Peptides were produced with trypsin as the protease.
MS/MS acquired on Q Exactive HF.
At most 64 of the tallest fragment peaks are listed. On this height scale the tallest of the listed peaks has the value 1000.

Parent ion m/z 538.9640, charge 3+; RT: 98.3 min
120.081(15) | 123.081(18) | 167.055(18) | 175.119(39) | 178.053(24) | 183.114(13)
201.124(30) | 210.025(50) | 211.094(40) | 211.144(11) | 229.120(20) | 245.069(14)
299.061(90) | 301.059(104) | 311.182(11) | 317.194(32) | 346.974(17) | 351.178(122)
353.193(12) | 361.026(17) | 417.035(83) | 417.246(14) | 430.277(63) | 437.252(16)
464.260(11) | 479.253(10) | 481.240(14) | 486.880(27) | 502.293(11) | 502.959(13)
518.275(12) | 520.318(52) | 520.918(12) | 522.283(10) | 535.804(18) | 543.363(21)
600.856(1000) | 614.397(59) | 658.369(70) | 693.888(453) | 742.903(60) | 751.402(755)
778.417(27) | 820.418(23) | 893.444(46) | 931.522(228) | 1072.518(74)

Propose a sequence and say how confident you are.
#1 IDADLRSTEALLAAR (very strong)

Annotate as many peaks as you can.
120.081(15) unassigned | 123.081(18) unassigned | 167.055(18) unassigned | 175.119(39) y1 | 178.053(24) unassigned | 183.114(13) unassigned
201.124(30) a2 | 210.025(50) unassigned | 211.094(40) unassigned | 211.144(11) unassigned | 229.120(20) b2 | 245.069(14) unassigned
299.061(90) unassigned | 301.059(104) unassigned | 311.182(11) unassigned | 317.194(32) y3 | 346.974(17) unassigned | 351.178(122) unassigned
353.193(12) unassigned | 361.026(17) unassigned | 417.035(83) unassigned | 417.246(14) unassigned | 430.277(63) y4 | 437.252(16) unassigned
464.260(11) unassigned | 479.253(10) unassigned | 481.240(14) unassigned | 486.880(27) unassigned | 502.293(11) unassigned | 502.959(13) unassigned
518.275(12) unassigned | 520.318(52) unassigned | 520.918(12) unassigned | 522.283(10) unassigned | 535.804(18) y10-NH3++ | 543.363(21) y5
600.856(1000) y11++ | 614.397(59) y6 | 658.369(70) y12++ | 693.888(453) y13++ | 742.903(60) unassigned | 751.402(755) y14++
778.417(27) unassigned | 820.418(23) unassigned | 893.444(46) unassigned | 931.522(228) y9 | 1072.518(74) b10

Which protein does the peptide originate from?
SAM domain-containing protein (CHLRE_10g419950v5, A0A2K3D937), residues 513 to 527.